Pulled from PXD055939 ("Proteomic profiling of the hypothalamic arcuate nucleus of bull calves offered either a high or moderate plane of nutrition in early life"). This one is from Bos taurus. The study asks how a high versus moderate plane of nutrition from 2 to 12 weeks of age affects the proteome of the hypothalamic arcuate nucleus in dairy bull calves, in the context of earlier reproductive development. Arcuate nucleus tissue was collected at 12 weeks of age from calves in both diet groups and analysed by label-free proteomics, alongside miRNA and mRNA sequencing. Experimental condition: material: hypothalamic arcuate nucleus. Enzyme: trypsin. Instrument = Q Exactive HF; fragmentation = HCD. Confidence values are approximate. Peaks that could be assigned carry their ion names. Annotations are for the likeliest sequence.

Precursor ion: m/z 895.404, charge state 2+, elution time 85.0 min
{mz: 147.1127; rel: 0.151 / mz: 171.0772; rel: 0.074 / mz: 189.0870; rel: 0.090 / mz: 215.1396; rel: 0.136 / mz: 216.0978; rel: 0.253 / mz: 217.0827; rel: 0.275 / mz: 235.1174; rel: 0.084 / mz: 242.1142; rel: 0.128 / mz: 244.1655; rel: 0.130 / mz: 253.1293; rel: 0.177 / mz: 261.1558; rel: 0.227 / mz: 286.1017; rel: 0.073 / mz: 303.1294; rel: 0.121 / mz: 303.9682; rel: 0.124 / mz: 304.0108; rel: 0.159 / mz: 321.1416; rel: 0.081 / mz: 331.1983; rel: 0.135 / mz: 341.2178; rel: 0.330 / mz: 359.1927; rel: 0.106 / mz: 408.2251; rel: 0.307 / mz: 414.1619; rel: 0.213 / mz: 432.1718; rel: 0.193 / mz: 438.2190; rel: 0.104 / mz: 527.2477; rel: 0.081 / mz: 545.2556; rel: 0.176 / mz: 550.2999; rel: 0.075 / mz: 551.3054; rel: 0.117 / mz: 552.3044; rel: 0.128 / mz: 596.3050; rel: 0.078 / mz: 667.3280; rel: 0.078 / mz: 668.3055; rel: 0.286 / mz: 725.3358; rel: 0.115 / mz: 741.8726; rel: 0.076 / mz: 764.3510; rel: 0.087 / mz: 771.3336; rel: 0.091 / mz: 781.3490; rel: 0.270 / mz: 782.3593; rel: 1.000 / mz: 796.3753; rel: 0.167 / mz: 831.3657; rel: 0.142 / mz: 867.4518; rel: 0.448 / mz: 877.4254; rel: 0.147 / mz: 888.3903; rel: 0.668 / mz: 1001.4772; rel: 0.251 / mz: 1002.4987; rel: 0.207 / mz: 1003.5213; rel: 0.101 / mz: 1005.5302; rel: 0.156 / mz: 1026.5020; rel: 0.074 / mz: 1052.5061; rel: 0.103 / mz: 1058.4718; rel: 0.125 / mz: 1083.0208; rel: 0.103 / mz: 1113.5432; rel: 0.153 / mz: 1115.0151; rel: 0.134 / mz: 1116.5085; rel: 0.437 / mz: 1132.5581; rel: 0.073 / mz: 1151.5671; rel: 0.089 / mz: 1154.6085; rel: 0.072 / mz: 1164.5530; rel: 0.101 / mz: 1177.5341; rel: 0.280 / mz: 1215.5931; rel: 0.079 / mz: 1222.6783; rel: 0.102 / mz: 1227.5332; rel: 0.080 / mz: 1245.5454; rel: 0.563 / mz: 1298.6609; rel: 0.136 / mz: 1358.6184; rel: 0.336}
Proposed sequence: no peptide assigned
Neutral mass: 1788.793 Da